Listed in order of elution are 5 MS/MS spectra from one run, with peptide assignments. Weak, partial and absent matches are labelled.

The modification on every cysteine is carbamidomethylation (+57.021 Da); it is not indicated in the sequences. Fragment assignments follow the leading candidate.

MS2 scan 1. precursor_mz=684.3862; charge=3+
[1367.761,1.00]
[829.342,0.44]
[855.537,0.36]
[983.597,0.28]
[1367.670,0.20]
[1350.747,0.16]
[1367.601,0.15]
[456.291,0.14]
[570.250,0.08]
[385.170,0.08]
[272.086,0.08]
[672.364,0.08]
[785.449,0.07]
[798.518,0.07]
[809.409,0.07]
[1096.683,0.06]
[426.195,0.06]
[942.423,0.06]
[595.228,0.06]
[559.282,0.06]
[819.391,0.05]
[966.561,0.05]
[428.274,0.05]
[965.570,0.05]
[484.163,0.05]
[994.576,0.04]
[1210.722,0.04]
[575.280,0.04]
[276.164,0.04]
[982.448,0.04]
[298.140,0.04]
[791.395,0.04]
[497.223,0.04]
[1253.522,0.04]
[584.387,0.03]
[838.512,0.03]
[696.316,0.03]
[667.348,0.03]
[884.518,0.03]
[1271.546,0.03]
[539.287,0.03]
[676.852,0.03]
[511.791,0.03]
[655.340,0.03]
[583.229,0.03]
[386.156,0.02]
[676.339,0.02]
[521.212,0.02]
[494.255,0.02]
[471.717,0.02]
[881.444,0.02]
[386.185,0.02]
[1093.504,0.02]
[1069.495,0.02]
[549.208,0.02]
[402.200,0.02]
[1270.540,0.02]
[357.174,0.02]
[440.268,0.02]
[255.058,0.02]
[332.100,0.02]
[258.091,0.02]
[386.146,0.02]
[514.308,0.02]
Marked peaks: y4 = 456.291 | y5 = 584.387 | y7 = 798.518 | y8 = 855.537 | y8^2+ = 428.274 | y9 = 983.597 | y10 = 1096.683 | y11 = 1210.722 | y8-NH3 = 838.512 | y9-NH3 = 966.561
Sequence: [+42.0106]-RSGINRDNIQGITKPAIR [90%]
PTMs: acetylation on the N-terminus; Intensity explained: 23%; Bonds covered: 7 of 17; Protein match: Histone H4 (A0A8C1N6S1)

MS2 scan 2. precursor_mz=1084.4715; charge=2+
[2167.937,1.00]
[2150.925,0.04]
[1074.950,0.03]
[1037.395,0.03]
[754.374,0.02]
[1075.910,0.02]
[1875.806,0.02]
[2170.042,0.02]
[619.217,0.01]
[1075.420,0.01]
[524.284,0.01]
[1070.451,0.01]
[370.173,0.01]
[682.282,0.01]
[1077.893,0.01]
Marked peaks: y4 = 524.284 | y6 = 754.374 | precursor = 2167.937
Sequence: YQSSQSGDEMTSLTEYVSR [60%]

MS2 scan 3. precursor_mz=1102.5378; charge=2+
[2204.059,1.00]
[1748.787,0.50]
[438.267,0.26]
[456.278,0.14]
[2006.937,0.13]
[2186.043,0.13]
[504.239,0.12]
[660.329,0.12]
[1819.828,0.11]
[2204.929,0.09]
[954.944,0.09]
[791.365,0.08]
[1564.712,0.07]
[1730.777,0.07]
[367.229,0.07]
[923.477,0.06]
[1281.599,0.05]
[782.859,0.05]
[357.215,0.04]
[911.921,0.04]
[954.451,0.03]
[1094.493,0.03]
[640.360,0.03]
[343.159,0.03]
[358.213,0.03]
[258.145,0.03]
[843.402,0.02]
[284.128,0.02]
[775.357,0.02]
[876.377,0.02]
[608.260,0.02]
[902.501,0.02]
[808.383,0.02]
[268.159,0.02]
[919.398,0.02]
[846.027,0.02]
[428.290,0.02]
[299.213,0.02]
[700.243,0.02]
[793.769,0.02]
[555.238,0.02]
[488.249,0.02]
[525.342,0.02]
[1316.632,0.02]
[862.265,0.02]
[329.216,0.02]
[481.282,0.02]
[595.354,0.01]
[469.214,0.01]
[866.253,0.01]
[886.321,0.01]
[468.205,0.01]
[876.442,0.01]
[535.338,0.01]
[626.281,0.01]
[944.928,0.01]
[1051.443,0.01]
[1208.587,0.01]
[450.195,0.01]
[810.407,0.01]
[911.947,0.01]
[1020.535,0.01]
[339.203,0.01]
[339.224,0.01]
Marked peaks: y4 = 504.239 | y6 = 660.329 | y7 = 791.365 | y11 = 1281.599 | y14 = 1564.712 | y14^2+ = 782.859 | y16 = 1748.787 | y17 = 1819.828 | b5 = 456.278 | b7 = 640.360 | b10 = 923.477 | b11 = 1020.535 | y16-H2O = 1730.777 | y18-H2O^2+ = 944.928 | b4-H2O = 367.229 | b5-H2O = 438.267 | precursor = 2204.059 | internal-VSA = 258.145 | internal-SAPS = 343.159 | internal-PSPDA = 468.205
Sequence: VVVSAPSPDAPM[+15.9949]FVMGVNQDK [90%]
PTMs: oxidation on M12; Intensity explained: 70%; Bonds covered: 8 of 20

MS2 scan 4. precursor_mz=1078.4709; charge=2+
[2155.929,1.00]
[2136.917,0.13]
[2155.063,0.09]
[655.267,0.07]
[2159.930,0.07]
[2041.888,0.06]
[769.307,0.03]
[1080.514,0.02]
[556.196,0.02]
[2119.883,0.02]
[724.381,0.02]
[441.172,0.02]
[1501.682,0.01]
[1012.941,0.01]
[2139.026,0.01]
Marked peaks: y6 = 724.381 | y12 = 1501.682 | y17 = 2041.888 | b4 = 441.172 | b5 = 556.196 | b6 = 655.267 | b7 = 769.307 | y17-NH3^2+ = 1012.941 | precursor = 2155.929
Sequence: NPDNDVNGPWCYTTDLFK [90%]
PTMs: only the fixed ones; Intensity explained: 79%; Bonds covered: 6 of 17

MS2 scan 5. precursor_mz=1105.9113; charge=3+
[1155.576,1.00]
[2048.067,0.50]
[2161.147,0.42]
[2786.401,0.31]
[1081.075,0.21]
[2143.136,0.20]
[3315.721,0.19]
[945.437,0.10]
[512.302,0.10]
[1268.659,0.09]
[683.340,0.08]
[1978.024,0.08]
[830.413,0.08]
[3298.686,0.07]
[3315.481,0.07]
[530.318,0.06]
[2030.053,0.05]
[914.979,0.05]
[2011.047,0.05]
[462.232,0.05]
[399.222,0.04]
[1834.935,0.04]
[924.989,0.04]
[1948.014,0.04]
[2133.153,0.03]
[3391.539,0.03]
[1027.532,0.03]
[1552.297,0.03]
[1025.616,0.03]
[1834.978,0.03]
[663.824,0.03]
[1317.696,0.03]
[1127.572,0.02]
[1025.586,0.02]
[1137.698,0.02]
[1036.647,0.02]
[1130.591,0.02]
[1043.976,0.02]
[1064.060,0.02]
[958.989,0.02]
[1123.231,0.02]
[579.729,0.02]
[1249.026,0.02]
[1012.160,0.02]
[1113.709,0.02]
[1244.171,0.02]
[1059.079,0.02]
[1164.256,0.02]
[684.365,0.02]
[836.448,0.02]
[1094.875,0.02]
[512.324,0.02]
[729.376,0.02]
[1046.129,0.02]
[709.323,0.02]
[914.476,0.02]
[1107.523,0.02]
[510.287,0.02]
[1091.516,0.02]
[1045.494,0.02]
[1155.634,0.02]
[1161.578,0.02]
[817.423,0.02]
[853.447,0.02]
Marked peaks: y6 = 683.340 | y7 = 830.413 | y8 = 945.437 | y10 = 1155.576 | y11 = 1268.659 | y25 = 2786.401 | b5 = 530.318 | b19 = 2048.067 | b20 = 2161.147 | b20^2+ = 1081.075 | b4-H2O = 399.222 | b5-H2O = 512.302 | b19-H2O = 2030.053 | b20-H2O = 2143.136 | a20 = 2133.153 | precursor = 3315.721 | internal-IYNA = 462.232
Sequence: TITTLPALIHSDPEPIYNAIPLDFPDAQPR [60%]

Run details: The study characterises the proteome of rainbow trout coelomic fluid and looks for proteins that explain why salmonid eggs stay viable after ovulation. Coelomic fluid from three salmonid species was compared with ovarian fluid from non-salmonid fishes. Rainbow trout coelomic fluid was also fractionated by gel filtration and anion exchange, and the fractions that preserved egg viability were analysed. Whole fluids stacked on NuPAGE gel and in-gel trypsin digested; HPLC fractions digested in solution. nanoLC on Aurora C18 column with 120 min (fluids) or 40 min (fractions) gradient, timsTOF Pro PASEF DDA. Enzymatic digestion was performed using trypsin. The instrument was timsTOF Pro.